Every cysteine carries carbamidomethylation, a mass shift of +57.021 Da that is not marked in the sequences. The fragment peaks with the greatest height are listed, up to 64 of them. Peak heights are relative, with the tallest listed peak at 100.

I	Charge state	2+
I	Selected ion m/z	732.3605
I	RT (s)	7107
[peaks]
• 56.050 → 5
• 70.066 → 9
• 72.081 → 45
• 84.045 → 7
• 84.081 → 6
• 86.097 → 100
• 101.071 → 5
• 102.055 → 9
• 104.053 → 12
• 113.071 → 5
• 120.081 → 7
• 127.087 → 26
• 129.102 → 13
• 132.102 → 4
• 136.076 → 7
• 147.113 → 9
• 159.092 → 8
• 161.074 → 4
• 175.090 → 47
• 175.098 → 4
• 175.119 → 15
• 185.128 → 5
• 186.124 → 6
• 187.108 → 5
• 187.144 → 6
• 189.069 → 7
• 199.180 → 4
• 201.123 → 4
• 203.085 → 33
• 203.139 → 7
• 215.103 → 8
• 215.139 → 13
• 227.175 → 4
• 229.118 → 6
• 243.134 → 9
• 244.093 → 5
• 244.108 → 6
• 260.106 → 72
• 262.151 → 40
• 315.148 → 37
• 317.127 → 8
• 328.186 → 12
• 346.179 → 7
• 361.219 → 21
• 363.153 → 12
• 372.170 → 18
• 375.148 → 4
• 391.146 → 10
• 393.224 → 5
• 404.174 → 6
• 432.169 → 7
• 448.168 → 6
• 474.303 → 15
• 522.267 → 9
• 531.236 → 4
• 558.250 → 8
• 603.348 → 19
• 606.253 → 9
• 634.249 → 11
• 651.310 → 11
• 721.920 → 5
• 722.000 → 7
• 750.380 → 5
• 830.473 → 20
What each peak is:
| m/z | ion |
|---|---|
| 175.119 | y1 |
| 262.151 | y2 |
| 361.219 | y3 |
| 474.303 | y4 |
| 603.348 | y5 |
| 830.473 | y7 |
| 203.085 | b2 |
| 260.106 | b3 |
| 391.146 | b4 |
| 448.168 | b5 |
| 634.249 | b6 |
| 175.090 | a2 |
| 363.153 | a4 |
| 606.253 | a6 |
| 161.074 | int. MG-28 |
| 187.108 | int. VS |
| 189.069 | int. MG |
| 215.139 | int. EL-28 |
| 243.134 | int. EL |
| 244.108 | int. GW |
| 375.148 | int. MGW |
| 432.169 | int. GMGW |
| 72.081 | imm V |
| 84.045 | imm E-18 |
| 86.097 | imm L/I |
| 101.071 | imm Q |
| 102.055 | imm E |
| 104.053 | imm M |
| 159.092 | imm W |
Possible sequences:
1. AMGMGWVQELVSR | 99%
Modifications: none | Chemical formula: C63H102N18O18S2 | Theoretical neutral mass: 1462.7061 Da | Backbone bonds with an ion: 10 of 12 | Protein: Phytase (CNAG_06967, J9VRC7) | Location: 422-434 | Taxon: Cryptococcus neoformans | Neutral mass: 1462.706 Da | Order taken from the database: A1-M2, V7-Q8
Apparently also in the isolation window: GKTNELEDQLEADVEEFAR, 3+, precursor 731.68. Ions: b2 186.124, y3 393.224, y4 522.267, y5 651.310, y6 750.380

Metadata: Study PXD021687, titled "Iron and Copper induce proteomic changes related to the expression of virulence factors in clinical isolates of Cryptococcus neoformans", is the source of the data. Organism: Cryptococcus neoformans VNI. Experimental condition: strain: clinical isolate 2807 (VNI); material: cytoplasmic protein extract of yeast cells; medium: minimal medium. The enzyme used for digestion was trypsin. The data come from Q Exactive HF.